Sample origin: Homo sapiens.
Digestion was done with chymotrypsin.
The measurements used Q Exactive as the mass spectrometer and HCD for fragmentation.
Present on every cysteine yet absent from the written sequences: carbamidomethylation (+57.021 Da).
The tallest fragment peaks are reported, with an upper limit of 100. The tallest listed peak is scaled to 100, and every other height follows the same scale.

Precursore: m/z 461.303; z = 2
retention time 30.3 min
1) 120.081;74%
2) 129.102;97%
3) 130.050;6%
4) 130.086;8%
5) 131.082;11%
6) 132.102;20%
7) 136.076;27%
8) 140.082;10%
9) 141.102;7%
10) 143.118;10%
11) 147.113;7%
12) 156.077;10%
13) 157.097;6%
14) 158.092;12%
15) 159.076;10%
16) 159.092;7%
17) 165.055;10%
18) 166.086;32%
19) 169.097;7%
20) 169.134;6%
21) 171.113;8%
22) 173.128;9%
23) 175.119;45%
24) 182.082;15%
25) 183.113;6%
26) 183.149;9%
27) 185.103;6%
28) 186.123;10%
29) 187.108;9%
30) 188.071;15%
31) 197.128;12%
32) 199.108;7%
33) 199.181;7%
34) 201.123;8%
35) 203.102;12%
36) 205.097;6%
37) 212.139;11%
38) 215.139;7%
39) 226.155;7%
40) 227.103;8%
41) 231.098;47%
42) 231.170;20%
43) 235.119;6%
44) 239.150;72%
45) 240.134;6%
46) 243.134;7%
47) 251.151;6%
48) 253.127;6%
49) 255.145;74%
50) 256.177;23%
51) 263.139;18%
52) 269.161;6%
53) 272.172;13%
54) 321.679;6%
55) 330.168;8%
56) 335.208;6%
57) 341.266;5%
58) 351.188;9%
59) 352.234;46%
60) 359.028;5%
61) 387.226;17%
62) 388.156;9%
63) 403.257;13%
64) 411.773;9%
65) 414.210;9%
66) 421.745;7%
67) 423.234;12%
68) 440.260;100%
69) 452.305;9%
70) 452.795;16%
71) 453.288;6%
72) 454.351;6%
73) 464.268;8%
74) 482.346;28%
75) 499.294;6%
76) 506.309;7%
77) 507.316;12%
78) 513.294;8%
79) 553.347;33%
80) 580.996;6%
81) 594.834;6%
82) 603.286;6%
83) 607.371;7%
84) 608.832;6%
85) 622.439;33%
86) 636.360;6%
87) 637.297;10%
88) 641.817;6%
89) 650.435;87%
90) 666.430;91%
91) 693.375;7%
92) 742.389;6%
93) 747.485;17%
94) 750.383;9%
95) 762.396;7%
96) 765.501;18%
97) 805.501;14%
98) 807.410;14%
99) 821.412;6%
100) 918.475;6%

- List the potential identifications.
  VRLIPAPR
Estimated confidence: very strong
Other candidates: none in contention

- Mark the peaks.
  141.102 = int. PA-CO | 158.092 = y1-NH3 | 169.097 = int. PA | 175.119 = y1 | 239.150 = b2-NH3 | 255.145 = y2-NH3 | 256.177 = b2 | 272.172 = y2 | 341.266 = a3 | 352.234 = b3-NH3 | 403.257 = y7-NH3++ | 411.773 = y7++ | 423.234 = y4-NH3 | 440.260 = y4 | 452.795 = parent-NH3++ | 454.351 = a4 | 482.346 = b4 | 553.347 = y5 | 622.439 = a6 | 650.435 = b6 | 666.430 = y6 | 747.485 = b7 | 805.501 = y7-NH3

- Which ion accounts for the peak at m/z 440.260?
  m/z 440.260: y4, the last 4 residues (PAPR), charge 1+.

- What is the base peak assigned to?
  The annotation at m/z 440.260 is y4, which stands for the last 4 residues (PAPR), charge 1+.

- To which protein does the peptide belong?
  Small ribosomal subunit protein uS5 (RPS2, P15880), residues 193 to 200.